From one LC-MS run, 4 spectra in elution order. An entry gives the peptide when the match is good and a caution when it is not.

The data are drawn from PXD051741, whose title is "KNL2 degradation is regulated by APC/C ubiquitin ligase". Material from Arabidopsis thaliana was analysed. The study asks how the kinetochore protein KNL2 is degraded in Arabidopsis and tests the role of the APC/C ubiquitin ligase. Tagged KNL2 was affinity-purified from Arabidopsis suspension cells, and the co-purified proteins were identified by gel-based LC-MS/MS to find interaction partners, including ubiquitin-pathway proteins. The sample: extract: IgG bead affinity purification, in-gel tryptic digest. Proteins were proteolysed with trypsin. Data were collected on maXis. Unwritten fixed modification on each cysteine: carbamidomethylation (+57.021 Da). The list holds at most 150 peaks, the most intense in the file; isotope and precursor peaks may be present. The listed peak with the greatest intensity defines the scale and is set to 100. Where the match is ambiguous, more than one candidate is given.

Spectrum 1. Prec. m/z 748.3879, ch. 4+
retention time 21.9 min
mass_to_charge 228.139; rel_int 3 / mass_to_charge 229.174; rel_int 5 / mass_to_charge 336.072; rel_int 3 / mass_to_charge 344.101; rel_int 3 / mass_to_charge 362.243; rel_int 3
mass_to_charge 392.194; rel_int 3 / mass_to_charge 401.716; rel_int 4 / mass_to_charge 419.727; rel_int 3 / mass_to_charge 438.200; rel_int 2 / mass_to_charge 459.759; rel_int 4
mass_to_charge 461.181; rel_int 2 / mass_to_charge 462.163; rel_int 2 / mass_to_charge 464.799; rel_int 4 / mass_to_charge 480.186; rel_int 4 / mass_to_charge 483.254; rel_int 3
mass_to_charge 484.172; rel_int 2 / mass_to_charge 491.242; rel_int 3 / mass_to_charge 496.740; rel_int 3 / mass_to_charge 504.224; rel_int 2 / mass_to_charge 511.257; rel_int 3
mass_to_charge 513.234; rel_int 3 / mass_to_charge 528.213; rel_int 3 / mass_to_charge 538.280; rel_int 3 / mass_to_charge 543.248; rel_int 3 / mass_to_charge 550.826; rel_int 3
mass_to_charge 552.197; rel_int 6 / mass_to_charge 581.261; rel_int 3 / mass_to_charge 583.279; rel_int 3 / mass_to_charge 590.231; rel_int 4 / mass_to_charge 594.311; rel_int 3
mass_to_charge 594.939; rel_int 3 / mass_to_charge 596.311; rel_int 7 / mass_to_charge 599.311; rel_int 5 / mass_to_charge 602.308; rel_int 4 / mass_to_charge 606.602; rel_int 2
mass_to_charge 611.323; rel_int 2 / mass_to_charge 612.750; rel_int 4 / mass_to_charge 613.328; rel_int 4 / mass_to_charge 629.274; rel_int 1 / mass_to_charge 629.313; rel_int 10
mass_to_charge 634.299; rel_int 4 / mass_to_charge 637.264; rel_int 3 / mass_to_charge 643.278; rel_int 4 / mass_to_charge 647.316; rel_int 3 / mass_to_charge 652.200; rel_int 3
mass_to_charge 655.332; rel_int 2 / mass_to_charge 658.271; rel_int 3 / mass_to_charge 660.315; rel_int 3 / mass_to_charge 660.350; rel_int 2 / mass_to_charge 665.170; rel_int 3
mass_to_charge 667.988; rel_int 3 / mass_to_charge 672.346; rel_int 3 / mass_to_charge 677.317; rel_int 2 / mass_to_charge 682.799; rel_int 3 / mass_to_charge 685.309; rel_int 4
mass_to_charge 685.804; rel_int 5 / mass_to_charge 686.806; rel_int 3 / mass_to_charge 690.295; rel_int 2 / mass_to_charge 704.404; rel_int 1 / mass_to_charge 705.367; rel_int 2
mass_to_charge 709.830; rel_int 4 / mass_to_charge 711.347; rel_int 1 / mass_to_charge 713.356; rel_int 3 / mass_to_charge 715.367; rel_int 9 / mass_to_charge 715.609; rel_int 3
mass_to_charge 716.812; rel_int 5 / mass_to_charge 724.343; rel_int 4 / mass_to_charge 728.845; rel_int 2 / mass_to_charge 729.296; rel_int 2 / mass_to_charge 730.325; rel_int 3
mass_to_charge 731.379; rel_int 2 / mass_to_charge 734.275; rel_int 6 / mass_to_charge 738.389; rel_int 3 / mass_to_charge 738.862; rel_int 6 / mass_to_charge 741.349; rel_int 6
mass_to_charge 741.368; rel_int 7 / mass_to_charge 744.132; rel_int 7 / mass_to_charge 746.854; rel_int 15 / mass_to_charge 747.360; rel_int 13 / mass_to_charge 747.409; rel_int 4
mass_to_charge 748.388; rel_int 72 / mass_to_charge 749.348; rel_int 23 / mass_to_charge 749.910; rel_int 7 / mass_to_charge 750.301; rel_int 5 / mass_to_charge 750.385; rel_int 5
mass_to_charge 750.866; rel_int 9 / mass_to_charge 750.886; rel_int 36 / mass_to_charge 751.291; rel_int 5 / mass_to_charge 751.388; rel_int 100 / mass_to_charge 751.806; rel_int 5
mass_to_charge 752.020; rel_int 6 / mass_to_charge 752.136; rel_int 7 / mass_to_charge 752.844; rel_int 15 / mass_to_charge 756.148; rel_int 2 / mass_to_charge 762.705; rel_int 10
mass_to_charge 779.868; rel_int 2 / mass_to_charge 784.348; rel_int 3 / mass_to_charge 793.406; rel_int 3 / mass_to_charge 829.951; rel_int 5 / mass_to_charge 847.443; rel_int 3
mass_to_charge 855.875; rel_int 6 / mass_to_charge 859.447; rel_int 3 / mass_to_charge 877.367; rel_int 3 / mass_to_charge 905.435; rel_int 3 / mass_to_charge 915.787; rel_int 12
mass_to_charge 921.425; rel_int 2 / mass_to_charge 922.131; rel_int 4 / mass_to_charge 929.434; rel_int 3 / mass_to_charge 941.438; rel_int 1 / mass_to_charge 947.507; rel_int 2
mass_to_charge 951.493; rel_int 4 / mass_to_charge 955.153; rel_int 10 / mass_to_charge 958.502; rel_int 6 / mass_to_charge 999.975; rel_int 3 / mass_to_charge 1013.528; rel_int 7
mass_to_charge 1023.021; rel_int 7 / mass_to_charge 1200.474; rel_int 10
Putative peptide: KVQEQPHVEQESAFSTRPSPARPVSAK
Assignment confidence: weak
Peaks accounted for: 538.280: b9++, 602.308: b10++, 613.328: b5, 715.367: y20+++, 744.132: p-NH3++++, 748.388: p++++, 793.406: y22+++, 829.951: y16++, 847.443: b7, 958.502: y18++, 1023.021: y19++

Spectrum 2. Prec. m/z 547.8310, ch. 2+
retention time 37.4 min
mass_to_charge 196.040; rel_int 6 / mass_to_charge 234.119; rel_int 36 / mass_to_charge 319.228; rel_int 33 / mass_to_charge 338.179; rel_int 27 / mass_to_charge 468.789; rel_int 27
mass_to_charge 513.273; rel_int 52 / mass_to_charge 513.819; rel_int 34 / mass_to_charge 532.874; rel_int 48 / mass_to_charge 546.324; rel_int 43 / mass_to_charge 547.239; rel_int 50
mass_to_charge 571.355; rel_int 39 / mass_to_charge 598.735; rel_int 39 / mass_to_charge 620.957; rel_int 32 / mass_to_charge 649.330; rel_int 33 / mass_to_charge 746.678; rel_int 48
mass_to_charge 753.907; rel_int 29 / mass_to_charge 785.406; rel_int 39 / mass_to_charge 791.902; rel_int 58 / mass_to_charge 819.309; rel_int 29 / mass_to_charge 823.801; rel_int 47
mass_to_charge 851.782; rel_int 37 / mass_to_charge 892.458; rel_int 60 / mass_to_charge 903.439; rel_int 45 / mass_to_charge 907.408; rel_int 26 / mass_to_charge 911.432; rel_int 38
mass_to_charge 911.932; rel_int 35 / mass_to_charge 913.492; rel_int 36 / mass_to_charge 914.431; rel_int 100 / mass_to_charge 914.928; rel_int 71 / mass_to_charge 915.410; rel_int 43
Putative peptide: no confident match

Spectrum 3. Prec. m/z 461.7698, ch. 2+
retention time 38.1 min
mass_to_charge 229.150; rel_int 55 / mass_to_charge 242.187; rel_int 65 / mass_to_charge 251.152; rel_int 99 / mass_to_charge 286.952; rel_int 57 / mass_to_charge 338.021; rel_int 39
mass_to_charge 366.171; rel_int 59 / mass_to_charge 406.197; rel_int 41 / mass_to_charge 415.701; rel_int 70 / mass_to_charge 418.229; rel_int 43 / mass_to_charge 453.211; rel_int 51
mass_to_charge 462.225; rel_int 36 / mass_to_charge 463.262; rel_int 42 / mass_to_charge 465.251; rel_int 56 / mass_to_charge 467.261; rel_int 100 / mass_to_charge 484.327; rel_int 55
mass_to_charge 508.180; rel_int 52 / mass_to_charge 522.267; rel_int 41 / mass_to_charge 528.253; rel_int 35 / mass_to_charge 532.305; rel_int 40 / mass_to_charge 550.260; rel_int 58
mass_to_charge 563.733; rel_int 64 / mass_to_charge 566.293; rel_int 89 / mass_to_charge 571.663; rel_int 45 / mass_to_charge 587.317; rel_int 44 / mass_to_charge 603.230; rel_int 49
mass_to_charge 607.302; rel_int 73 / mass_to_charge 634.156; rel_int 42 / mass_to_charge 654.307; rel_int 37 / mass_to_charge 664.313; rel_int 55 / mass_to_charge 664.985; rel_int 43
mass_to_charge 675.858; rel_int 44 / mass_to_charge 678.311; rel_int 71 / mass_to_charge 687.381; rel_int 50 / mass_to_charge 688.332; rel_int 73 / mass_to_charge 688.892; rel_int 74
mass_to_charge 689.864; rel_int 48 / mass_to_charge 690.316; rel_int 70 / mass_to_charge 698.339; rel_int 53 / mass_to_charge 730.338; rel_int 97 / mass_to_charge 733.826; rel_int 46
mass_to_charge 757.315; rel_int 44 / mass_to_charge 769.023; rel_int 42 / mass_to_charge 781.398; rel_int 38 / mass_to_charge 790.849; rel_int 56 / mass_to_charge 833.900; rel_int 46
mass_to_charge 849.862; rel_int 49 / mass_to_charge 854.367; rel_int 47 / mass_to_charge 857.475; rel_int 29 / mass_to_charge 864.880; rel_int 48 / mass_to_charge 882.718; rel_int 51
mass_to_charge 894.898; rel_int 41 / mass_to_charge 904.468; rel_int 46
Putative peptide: HLDSPLLK
Assignment confidence: very weak
Peaks accounted for: 242.187: y2-H2O, 251.152: b2, 366.171: b3, 453.211: b4, 522.267: a5, 550.260: b5

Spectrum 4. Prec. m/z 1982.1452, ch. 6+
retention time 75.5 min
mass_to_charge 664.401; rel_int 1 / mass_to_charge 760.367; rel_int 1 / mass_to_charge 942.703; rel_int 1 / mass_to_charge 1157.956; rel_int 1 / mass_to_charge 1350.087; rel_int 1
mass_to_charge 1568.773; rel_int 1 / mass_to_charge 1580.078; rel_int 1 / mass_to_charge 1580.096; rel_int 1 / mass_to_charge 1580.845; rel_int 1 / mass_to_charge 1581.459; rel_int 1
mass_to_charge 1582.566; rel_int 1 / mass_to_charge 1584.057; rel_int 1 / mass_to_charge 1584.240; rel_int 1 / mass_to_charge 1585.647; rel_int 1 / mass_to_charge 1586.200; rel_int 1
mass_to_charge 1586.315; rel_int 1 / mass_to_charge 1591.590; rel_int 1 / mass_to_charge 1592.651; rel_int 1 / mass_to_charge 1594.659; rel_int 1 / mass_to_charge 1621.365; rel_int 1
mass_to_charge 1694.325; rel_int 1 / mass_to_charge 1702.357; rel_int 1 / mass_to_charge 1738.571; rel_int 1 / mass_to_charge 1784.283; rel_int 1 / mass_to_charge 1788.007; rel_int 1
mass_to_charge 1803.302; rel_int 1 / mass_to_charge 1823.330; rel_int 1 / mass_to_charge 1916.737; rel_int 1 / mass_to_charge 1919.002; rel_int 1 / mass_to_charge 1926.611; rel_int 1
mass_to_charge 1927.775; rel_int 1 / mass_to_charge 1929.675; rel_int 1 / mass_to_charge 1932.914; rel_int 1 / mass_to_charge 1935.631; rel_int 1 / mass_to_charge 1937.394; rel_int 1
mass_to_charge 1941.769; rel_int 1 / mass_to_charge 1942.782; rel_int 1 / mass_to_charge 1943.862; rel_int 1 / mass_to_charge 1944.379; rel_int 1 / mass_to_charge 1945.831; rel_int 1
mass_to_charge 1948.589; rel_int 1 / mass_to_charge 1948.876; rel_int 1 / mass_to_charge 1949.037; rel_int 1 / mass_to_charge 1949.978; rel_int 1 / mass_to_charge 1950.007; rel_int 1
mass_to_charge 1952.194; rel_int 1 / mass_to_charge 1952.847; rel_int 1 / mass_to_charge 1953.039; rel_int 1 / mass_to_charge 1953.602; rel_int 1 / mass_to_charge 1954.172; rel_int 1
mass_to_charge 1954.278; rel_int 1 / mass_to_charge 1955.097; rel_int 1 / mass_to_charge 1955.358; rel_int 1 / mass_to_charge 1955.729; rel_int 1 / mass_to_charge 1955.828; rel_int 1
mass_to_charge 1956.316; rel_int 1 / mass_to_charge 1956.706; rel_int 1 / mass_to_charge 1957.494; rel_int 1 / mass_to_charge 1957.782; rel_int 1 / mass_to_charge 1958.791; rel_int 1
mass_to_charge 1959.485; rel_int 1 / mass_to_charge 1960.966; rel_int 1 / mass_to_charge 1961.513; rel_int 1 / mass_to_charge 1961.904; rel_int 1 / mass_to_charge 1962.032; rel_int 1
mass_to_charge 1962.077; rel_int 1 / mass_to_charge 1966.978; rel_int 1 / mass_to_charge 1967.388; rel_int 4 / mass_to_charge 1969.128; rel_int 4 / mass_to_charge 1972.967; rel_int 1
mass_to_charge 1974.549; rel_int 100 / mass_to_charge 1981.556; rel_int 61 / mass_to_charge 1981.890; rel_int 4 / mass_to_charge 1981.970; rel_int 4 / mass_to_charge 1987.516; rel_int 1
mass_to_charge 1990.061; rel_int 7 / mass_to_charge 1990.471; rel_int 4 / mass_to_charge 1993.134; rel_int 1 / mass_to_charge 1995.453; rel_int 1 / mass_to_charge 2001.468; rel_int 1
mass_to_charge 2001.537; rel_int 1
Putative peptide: unassigned